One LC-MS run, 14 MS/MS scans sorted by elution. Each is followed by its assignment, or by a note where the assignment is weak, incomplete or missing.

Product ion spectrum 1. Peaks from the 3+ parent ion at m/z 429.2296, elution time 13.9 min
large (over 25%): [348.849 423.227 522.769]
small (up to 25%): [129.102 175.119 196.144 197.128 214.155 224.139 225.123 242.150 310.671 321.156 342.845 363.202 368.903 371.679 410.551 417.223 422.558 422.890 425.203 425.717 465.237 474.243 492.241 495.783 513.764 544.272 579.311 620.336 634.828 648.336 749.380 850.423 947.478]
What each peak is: 175.119 -> y1, 214.155 -> a2, 224.139 -> b2-H2O, 225.123 -> b2-NH3, 242.150 -> b2, 310.671 -> y5²⁺, 348.849 -> y9³⁺, 363.202 -> y3, 423.227 -> p-H2O³⁺, 425.203 -> internal PPTE, 425.717 -> y7²⁺, 465.237 -> y8-H2O²⁺, 474.243 -> y8²⁺, 492.241 -> y4, 513.764 -> y9-H2O²⁺, 522.769 -> y9²⁺, 579.311 -> y10²⁺, 620.336 -> y5, 648.336 -> b6-H2O, 749.380 -> y6, 850.423 -> y7, 947.478 -> y8
Candidates, best first: {"QLPPTEKESTR": "near certain"}
Cleavages seen: 9 of 10

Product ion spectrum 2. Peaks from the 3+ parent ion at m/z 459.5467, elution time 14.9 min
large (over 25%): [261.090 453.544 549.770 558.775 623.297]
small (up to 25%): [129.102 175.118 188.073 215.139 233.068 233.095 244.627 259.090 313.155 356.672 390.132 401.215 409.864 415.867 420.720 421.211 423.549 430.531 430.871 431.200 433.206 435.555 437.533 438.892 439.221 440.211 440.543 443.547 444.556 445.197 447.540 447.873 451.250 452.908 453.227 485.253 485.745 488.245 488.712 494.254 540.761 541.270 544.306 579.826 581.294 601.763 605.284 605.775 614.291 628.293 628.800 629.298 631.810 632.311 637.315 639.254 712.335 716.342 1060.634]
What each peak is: 175.118 -> y1, 233.095 -> a2, 244.627 -> y4²⁺, 259.090 -> internal EE, 261.090 -> b2, 313.155 -> y5²⁺, 356.672 -> y6²⁺, 390.132 -> b3, 401.215 -> y3, 415.867 -> y10³⁺, 420.720 -> y7²⁺, 445.197 -> b7²⁺, 453.544 -> p-H2O³⁺, 485.253 -> y8-H2O²⁺, 485.745 -> y8-NH3²⁺, 488.245 -> y4, 488.712 -> b8²⁺, 494.254 -> y8²⁺, 549.770 -> y9-H2O²⁺, 558.775 -> y9²⁺, 601.763 -> b10²⁺, 614.291 -> y10-H2O²⁺, 623.297 -> y10²⁺, 712.335 -> y6
Candidates, best first: {"MEEFKSHSPER": "near certain"}
Cleavages seen: 9 of 10

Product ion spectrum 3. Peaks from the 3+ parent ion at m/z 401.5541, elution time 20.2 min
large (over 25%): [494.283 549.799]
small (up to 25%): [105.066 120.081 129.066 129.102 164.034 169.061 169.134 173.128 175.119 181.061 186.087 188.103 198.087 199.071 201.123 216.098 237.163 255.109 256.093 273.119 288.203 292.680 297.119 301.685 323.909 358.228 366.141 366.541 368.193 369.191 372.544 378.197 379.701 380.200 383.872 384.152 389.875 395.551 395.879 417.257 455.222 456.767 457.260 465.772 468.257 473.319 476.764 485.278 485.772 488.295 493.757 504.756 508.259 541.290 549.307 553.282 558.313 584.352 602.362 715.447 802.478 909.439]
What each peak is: 173.128 -> internal SL-CO, 175.119 -> y1, 186.087 -> internal QG, 188.103 -> a2, 198.087 -> b2-H2O, 199.071 -> b2-NH3, 201.123 -> internal SL, 216.098 -> b2, 237.163 -> y4²⁺, 255.109 -> b3-H2O, 256.093 -> b3-NH3, 273.119 -> b3, 288.203 -> y2, 292.680 -> y5-H2O²⁺, 301.685 -> y5²⁺, 358.228 -> y6²⁺, 372.544 -> y10³⁺, 384.152 -> b4-NH3, 395.551 -> p-H2O³⁺, 395.879 -> p-NH3³⁺, 456.767 -> y8-H2O²⁺, 457.260 -> y8-NH3²⁺, 465.772 -> y8²⁺, 473.319 -> y4, 485.278 -> y9-H2O²⁺, 485.772 -> y9-NH3²⁺, 494.283 -> y9²⁺, 549.307 -> y10-H2O²⁺, 549.799 -> y10-NH3²⁺, 558.313 -> y10²⁺, 584.352 -> y5-H2O, 602.362 -> y5, 715.447 -> y6, 802.478 -> y7
Candidates, best first: {"SQGQSLEGKLR": "near certain"}
Cleavages seen: 9 of 10

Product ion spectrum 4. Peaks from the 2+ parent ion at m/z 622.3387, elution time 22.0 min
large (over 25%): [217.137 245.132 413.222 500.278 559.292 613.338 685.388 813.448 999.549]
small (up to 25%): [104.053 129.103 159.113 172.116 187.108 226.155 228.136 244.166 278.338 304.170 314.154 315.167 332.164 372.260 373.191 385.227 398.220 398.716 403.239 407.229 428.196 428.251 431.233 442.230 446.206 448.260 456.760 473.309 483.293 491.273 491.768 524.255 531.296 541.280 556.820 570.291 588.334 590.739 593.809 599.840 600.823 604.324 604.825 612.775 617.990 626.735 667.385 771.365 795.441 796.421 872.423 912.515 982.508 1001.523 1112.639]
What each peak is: 104.053 -> imm(M), 129.103 -> y1-H2O, 159.113 -> internal SV-CO, 187.108 -> internal SV, 217.137 -> a2, 226.155 -> y2-H2O, 228.136 -> internal VQ, 244.166 -> y2, 245.132 -> b2, 304.170 -> a3, 314.154 -> b3-H2O, 315.167 -> internal SVQ, 332.164 -> b3, 372.260 -> y3, 398.220 -> y7-H2O²⁺, 398.716 -> y7-NH3²⁺, 403.239 -> a4, 407.229 -> y7²⁺, 413.222 -> b4-H2O, 428.251 -> internal LSVQ, 431.233 -> b4, 442.230 -> internal PDTK, 456.760 -> y8²⁺, 473.309 -> y4, 491.273 -> y9-H2O²⁺, 491.768 -> y9-NH3²⁺, 500.278 -> y9²⁺, 531.296 -> a5, 541.280 -> b5-H2O, 556.820 -> y10²⁺, 559.292 -> b5, 588.334 -> y5, 613.338 -> p-H2O²⁺, 667.385 -> y6-H2O, 685.388 -> y6, 771.365 -> b7, 795.441 -> y7-H2O, 796.421 -> y7-NH3, 813.448 -> y7, 872.423 -> b8, 912.515 -> y8, 982.508 -> b9-H2O, 999.549 -> y9, 1112.639 -> y10
Candidates, best first: {"MLSVQPDTKPK": "near certain"}
Cleavages seen: 9 of 10

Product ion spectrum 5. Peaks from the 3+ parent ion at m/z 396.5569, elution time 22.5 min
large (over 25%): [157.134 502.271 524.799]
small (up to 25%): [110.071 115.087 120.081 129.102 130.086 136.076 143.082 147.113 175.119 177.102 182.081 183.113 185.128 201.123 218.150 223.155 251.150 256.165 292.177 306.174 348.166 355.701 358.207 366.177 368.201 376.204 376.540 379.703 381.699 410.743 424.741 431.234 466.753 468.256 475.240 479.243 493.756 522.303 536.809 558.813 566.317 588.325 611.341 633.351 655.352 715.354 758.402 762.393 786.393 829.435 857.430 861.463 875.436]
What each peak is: 115.087 -> internal AA-CO, 129.102 -> y1-H2O, 130.086 -> y1-NH3, 143.082 -> internal AA, 147.113 -> y1, 157.134 -> a2, 185.128 -> b2, 201.123 -> y2-NH3, 218.150 -> y2, 256.165 -> b3, 381.699 -> y6²⁺, 431.234 -> y7²⁺, 466.753 -> y8²⁺, 493.756 -> y9-NH3²⁺, 502.271 -> y9²⁺, 558.813 -> y10²⁺, 633.351 -> y5, 762.393 -> y6, 861.463 -> y7
Candidates, best first: {"ALAAVERQMAK": "near certain"}
Cleavages seen: 8 of 10

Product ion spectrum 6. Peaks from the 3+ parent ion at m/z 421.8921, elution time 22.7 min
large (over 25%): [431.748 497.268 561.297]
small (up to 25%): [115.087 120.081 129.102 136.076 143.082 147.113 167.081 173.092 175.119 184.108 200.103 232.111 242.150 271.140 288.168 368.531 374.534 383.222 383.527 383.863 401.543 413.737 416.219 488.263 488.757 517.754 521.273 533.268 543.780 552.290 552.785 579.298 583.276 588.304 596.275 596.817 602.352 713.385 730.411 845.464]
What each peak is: 115.087 -> a2, 136.076 -> imm(Y), 143.082 -> b2, 175.119 -> y1, 200.103 -> internal AQ, 271.140 -> b3, 374.534 -> y9³⁺, 383.222 -> y6²⁺, 416.219 -> p-NH3³⁺, 431.748 -> y7²⁺, 488.263 -> y8-H2O²⁺, 488.757 -> y8-NH3²⁺, 497.268 -> y8²⁺, 552.290 -> y9-H2O²⁺, 552.785 -> y9-NH3²⁺, 561.297 -> y9²⁺, 588.304 -> y10-NH3²⁺, 596.817 -> y10²⁺, 845.464 -> y7-NH3
Candidates, best first: {"AAQMPGRTLYR": "near certain"}
Cleavages seen: 6 of 10

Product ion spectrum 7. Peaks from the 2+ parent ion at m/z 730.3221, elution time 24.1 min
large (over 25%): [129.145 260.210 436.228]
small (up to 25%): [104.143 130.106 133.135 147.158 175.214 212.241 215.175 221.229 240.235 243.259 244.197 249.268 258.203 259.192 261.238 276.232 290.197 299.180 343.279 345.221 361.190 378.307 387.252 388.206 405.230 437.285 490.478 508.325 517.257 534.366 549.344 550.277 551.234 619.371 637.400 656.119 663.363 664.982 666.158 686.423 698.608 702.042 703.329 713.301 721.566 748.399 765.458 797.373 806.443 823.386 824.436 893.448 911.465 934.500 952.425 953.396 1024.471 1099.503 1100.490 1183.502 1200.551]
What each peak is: 361.190 -> b3, 1024.471 -> b8
Candidates, best first: {"MKTFEC[Carbamidomethyl]NIC[Carbamidomethyl]EK": "toss-up"}

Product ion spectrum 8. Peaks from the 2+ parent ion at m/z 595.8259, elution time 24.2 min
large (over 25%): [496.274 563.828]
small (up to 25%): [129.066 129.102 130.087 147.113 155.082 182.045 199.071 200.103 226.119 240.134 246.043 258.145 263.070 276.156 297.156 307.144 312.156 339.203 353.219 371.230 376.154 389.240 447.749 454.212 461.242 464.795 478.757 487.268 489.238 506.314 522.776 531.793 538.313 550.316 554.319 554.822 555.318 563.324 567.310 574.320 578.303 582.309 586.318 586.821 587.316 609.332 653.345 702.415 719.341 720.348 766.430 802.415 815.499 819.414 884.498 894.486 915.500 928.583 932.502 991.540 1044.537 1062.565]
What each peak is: 129.066 -> b2, 129.102 -> y1-H2O, 130.087 -> y1-NH3, 147.113 -> y1, 200.103 -> b3, 226.119 -> internal PQ, 240.134 -> internal AAP, 297.156 -> b4, 307.144 -> y2, 339.203 -> internal PQI, 447.749 -> y7²⁺, 454.212 -> y3, 496.274 -> y8²⁺, 531.793 -> y9²⁺, 567.310 -> y10²⁺, 582.309 -> y4, 586.821 -> p-H2O²⁺, 609.332 -> b7, 653.345 -> y5, 766.430 -> y6, 884.498 -> b9, 894.486 -> y7, 991.540 -> y8, 1044.537 -> b10
Candidates, best first: {"GAAPQIAKFC[Carbamidomethyl]K": "very likely"}
Cleavages seen: 10 of 10

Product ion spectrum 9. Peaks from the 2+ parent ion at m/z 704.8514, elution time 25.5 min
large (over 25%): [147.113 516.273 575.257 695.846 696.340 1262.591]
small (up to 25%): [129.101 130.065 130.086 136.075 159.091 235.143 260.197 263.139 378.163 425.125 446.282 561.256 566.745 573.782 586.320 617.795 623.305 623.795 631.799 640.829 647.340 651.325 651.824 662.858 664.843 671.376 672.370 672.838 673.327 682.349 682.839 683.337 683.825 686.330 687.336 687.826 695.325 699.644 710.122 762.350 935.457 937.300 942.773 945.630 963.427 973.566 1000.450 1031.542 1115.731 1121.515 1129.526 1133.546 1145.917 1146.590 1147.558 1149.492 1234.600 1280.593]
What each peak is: 129.101 -> y1-H2O, 130.086 -> y1-NH3, 136.075 -> imm(Y), 147.113 -> y1, 159.091 -> imm(W), 235.143 -> a2, 260.197 -> y2, 263.139 -> b2, 378.163 -> b3, 446.282 -> y3, 516.273 -> y8²⁺, 566.745 -> b9-NH3²⁺, 573.782 -> y9²⁺, 575.257 -> b9²⁺, 631.799 -> b10²⁺, 647.340 -> y5, 695.846 -> p-H2O²⁺, 696.340 -> p-NH3²⁺, 762.350 -> b6, 963.427 -> b8, 1031.542 -> y8, 1121.515 -> a9, 1129.526 -> y9-NH3, 1149.492 -> b9, 1234.600 -> a10, 1262.591 -> b10
Candidates, best first: {"YVDNNRSNWLK": "near certain"}
Cleavages seen: 6 of 10

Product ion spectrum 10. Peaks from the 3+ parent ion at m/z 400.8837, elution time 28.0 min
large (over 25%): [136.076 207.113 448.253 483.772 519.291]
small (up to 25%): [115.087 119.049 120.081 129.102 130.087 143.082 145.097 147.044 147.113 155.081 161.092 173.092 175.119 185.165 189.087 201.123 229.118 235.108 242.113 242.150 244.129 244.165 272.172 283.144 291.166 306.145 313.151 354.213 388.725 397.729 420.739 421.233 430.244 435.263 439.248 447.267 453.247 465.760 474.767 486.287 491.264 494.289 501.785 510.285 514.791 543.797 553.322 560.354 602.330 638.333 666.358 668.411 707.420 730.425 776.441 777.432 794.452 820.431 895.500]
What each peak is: 115.087 -> internal AA-CO, 120.081 -> imm(F), 129.102 -> y1-H2O, 130.087 -> y1-NH3, 136.076 -> imm(Y), 143.082 -> internal AA, 145.097 -> internal AT-CO, 147.113 -> y1, 155.081 -> internal AT-H2O, 161.092 -> internal TS-CO, 173.092 -> internal AT, 189.087 -> internal TS, 207.113 -> a2, 235.108 -> b2, 244.129 -> internal AAT, 291.166 -> y3, 306.145 -> b3, 354.213 -> y6²⁺, 388.725 -> y7-H2O²⁺, 397.729 -> y7²⁺, 430.244 -> y4-NH3, 439.248 -> y8-H2O²⁺, 447.267 -> y4, 448.253 -> y8²⁺, 474.767 -> y9-H2O²⁺, 483.772 -> y9²⁺, 510.285 -> y10-H2O²⁺, 519.291 -> y10²⁺, 560.354 -> y5, 707.420 -> y6, 776.441 -> y7-H2O, 777.432 -> y7-NH3, 794.452 -> y7, 895.500 -> y8
Candidates, best first: {"YAATSFLRGSK": "near certain"}
Cleavages seen: 9 of 10

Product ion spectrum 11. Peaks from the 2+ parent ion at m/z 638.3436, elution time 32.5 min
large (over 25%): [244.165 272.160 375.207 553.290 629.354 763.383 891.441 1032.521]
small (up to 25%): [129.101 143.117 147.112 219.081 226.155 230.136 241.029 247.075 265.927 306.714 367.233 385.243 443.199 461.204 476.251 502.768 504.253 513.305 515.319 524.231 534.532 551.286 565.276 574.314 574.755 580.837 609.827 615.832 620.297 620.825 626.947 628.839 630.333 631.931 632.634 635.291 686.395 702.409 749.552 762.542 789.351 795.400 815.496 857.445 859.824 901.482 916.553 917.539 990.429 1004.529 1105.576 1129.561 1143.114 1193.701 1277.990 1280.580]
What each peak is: 129.101 -> y1-H2O, 143.117 -> a2, 147.112 -> y1, 226.155 -> y2-H2O, 244.165 -> y2, 272.160 -> b3, 367.233 -> b4-H2O, 375.207 -> y3, 385.243 -> b4, 502.768 -> y8²⁺, 504.253 -> y4, 513.305 -> b5, 553.290 -> y9²⁺, 609.827 -> y10²⁺, 635.291 -> y5, 763.383 -> y6, 891.441 -> y7, 901.482 -> b8, 1004.529 -> y8, 1032.521 -> b9, 1105.576 -> y9, 1129.561 -> b10
Candidates, best first: {"GITLQKMEMPK": "near certain"}
Cleavages seen: 10 of 10

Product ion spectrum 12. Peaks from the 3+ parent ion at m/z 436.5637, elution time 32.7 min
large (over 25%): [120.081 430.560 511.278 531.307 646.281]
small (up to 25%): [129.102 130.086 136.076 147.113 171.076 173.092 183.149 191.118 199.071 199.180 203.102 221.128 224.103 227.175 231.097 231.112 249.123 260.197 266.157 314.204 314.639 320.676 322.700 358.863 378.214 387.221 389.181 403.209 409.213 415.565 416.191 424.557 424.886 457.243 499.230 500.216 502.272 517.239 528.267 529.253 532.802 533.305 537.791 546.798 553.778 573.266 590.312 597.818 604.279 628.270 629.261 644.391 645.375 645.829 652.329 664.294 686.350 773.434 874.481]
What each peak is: 120.081 -> imm(F), 129.102 -> y1-H2O, 130.086 -> y1-NH3, 147.113 -> y1, 199.071 -> b2-NH3, 203.102 -> internal TE-CO, 221.128 -> internal FT-CO, 231.097 -> internal TE, 231.112 -> internal FT-H2O, 249.123 -> internal FT, 266.157 -> y4²⁺, 322.700 -> y5²⁺, 378.214 -> y6-H2O²⁺, 387.221 -> y6²⁺, 416.191 -> b4-H2O, 430.560 -> p-H2O³⁺, 502.272 -> y8-H2O²⁺, 511.278 -> y8²⁺, 517.239 -> b5-H2O, 531.307 -> y4, 537.791 -> y9-H2O²⁺, 546.798 -> y9²⁺, 590.312 -> y10²⁺, 644.391 -> y5, 646.281 -> b6-H2O, 664.294 -> b6, 773.434 -> y6, 874.481 -> y7
Candidates, best first: {"QSAFTELPRMK": "near certain"}
Cleavages seen: 8 of 10

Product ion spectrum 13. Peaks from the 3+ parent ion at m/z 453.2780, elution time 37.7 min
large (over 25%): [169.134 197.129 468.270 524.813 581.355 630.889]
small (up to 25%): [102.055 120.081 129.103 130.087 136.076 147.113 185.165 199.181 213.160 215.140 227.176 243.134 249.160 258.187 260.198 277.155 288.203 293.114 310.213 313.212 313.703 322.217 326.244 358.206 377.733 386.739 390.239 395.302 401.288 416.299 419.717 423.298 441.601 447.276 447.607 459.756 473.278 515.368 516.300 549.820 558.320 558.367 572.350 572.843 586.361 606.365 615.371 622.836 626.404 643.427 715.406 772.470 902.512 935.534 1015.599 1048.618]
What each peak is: 102.055 -> imm(E), 129.103 -> y1-H2O, 130.087 -> y1-NH3, 136.076 -> imm(Y), 147.113 -> y1, 169.134 -> a2, 185.165 -> internal VL-CO, 197.129 -> b2, 199.181 -> internal LI-CO, 213.160 -> internal VL, 227.176 -> internal LI, 249.160 -> internal IY-CO, 258.187 -> y4²⁺, 260.198 -> y2, 277.155 -> internal IY, 293.114 -> internal YE, 310.213 -> b3, 313.703 -> y5-NH3²⁺, 322.217 -> y5²⁺, 326.244 -> internal VLI, 377.733 -> y6-H2O²⁺, 386.739 -> y6²⁺, 390.239 -> internal LIY, 395.302 -> a4, 416.299 -> y3, 423.298 -> b4, 447.276 -> p-H2O³⁺, 447.607 -> p-NH3³⁺, 459.756 -> y7-NH3²⁺, 468.270 -> y7²⁺, 515.368 -> y4, 516.300 -> y8-NH3²⁺, 524.813 -> y8²⁺, 549.820 -> b9²⁺, 558.367 -> a5, 572.350 -> y9-H2O²⁺, 572.843 -> y9-NH3²⁺, 581.355 -> y9²⁺, 586.361 -> b5, 606.365 -> b10²⁺, 626.404 -> y5-NH3, 630.889 -> y10²⁺, 643.427 -> y5, 715.406 -> b6, 772.470 -> y6, 935.534 -> y7, 1048.618 -> y8
Candidates, best first: {"PVLIYEQVRLK": "near certain"}
Cleavages seen: 10 of 10

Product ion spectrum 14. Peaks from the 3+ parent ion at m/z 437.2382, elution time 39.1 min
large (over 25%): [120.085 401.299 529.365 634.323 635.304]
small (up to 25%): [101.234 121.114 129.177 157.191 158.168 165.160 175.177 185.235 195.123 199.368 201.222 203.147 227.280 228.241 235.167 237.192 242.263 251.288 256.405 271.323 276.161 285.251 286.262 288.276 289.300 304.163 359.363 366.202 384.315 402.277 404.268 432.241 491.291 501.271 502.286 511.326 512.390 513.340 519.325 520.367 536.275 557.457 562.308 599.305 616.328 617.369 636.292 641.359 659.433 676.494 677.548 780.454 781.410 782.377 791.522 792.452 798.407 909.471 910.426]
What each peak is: 432.241 -> b4
Candidates, best first: {"RAGFSDFQLIR": "toss-up"}

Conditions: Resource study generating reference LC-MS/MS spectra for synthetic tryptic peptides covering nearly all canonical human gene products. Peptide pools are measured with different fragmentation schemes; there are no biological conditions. Conditions of this sample: run type: standard. Fragmentation used: HCD. These are synthetic peptides, not a digest.